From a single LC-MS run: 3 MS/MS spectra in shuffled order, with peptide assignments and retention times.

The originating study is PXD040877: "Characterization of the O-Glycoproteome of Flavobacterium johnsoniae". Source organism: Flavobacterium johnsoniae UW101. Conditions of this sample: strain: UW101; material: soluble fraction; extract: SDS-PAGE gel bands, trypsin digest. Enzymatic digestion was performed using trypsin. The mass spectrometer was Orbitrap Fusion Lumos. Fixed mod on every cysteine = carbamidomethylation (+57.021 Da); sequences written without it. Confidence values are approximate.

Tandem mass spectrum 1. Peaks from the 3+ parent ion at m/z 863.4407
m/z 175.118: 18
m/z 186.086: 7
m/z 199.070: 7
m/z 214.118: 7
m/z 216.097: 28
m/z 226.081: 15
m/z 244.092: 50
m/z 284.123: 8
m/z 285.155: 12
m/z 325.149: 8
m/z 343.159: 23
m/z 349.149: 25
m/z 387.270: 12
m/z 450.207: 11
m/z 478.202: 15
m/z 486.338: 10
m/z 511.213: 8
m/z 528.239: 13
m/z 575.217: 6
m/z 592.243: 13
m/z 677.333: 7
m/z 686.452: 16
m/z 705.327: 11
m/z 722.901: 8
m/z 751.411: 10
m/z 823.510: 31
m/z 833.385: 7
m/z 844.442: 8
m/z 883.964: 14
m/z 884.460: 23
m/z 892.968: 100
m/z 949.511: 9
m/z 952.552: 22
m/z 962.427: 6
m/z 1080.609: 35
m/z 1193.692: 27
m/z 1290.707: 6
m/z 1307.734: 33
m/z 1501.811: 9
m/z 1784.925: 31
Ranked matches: {"NEVNAYIPGEGHNLQEHSIVLVR": "secure, 99%"}
Peak labels:
| m/z | ion |
|---|---|
| 175.118 | y1 |
| 387.270 | y3 |
| 486.338 | y4 |
| 686.452 | y6 |
| 823.510 | y7 |
| 952.552 | y8 |
| 1080.609 | y9 |
| 1193.692 | y10 |
| 1307.734 | y11 |
| 722.901 | y12++ |
| 1501.811 | y13 |
| 751.411 | y13++ |
| 844.442 | y15++ |
| 1784.925 | y16 |
| 892.968 | y16++ |
| 949.511 | y17++ |
| 244.092 | b2 |
| 343.159 | b3 |
| 528.239 | b5 |
| 1290.707 | y11-NH3 |
| 883.964 | y16-H2O++ |
| 884.460 | y16-NH3++ |
| 226.081 | b2-H2O |
| 325.149 | b3-H2O |
| 511.213 | b5-NH3 |
| 216.097 | a2 |
| 186.086 | internal NA |
| 214.118 | internal VN |
| 284.123 | internal PGE |
| 285.155 | internal VNA |
| 349.149 | internal NAY |
| 478.202 | internal PGEGH |
| 592.243 | internal PGEGHN |
RT: 32.0 min

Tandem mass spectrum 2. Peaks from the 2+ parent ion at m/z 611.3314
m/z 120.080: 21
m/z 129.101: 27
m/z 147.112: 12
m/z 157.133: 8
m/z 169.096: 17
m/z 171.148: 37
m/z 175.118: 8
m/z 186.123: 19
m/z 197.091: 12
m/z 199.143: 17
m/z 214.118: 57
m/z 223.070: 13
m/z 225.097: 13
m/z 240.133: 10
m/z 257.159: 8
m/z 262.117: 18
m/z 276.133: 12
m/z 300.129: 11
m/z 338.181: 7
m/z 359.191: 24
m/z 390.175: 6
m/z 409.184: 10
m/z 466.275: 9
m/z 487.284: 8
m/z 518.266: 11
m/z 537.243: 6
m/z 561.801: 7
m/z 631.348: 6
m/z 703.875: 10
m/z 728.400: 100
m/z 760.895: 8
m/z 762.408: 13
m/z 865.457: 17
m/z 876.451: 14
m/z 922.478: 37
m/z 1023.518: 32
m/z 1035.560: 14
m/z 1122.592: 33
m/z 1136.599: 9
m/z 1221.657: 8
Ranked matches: {"VSLGHPLGASGAR": "probable, 90%"}
Peak labels:
| m/z | ion |
|---|---|
| 175.118 | y1 |
| 518.266 | y6 |
| 631.348 | y7 |
| 728.400 | y8 |
| 865.457 | y9 |
| 922.478 | y10 |
| 1035.560 | y11 |
| 1122.592 | y12 |
| 561.801 | y12++ |
| 169.096 | b2-H2O |
| 1221.657 | p |
RT: 27.9 min

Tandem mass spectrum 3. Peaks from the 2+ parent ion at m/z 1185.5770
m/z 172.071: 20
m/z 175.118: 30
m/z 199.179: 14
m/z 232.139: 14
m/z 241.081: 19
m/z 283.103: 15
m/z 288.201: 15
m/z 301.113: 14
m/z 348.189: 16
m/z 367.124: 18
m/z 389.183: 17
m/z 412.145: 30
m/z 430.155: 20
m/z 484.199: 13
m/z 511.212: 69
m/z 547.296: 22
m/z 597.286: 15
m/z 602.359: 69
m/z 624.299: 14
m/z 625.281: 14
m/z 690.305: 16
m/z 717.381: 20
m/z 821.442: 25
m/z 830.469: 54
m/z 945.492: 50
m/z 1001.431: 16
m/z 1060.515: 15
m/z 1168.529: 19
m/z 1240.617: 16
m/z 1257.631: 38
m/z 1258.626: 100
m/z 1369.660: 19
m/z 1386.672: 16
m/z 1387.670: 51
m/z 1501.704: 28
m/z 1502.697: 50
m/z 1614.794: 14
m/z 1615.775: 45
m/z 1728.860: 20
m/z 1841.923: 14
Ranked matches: {"EEGNVLLLDEPTN[Deamidated]DLDVNTLR": "secure, 98%"}
Peak labels:
| m/z | ion |
|---|---|
| 175.118 | y1 |
| 288.201 | y2 |
| 602.359 | y5 |
| 717.381 | y6 |
| 830.469 | y7 |
| 945.492 | y8 |
| 1060.515 | y9 |
| 1258.626 | y11 |
| 1387.670 | y12 |
| 1502.697 | y13 |
| 1615.775 | y14 |
| 1728.860 | y15 |
| 1841.923 | y16 |
| 430.155 | b4 |
| 1240.617 | y11-H2O |
| 1369.660 | y12-H2O |
| 241.081 | b2-H2O |
| 412.145 | b4-H2O |
| 511.212 | b5-H2O |
| 624.299 | b6-H2O |
| 625.281 | b6-NH3 |
| 172.071 | internal GN |
| 283.103 | internal EGN-H2O |
| 301.113 | internal EGN |
RT: 43.2 min